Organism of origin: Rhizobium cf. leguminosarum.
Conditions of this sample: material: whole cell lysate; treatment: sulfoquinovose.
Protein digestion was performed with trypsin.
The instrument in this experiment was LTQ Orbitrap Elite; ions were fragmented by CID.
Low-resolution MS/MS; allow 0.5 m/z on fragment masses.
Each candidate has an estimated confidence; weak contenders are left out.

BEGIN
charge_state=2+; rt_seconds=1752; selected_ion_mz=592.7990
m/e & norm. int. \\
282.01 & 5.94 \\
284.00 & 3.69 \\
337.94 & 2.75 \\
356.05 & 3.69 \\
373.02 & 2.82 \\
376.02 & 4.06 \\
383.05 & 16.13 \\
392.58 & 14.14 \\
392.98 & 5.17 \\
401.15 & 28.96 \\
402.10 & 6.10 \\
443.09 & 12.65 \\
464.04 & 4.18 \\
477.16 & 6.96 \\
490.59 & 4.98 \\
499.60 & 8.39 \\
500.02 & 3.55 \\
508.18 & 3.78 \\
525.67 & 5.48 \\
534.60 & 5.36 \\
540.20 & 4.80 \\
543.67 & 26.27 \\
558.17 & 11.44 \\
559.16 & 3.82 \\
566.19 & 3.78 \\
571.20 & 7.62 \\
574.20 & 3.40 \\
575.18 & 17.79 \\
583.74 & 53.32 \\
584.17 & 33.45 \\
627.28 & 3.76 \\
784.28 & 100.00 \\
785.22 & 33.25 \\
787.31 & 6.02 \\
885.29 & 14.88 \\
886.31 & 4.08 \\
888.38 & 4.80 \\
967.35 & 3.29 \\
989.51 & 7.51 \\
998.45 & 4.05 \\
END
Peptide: VSLTPEPNGDR - 99%
Error: +0.1 ppm
Share of listed intensity explained: 72%
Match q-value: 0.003
Measured neutral mass: 1183.583 Da
Stretches of unproven order: P5-E6, P7-R11
Assigned peaks: 558.17 -> y5, 784.28 -> y7, 392.58 -> y7^2+, 885.29 -> y8, 998.45 -> y9, 499.60 -> y9^2+, 543.67 -> y10^2+, 401.15 -> b4, 627.28 -> b6, 540.20 -> y5-18, 282.01 -> b3-18, 383.05 -> b4-18, 373.02 -> a4, 443.09 -> y4-18 or y8^2+, 583.74 -> precursor-18^2+, 402.10 -> b4 13C, 559.16 -> y5 13C, 785.22 -> y7 13C, 886.31 -> y8 13C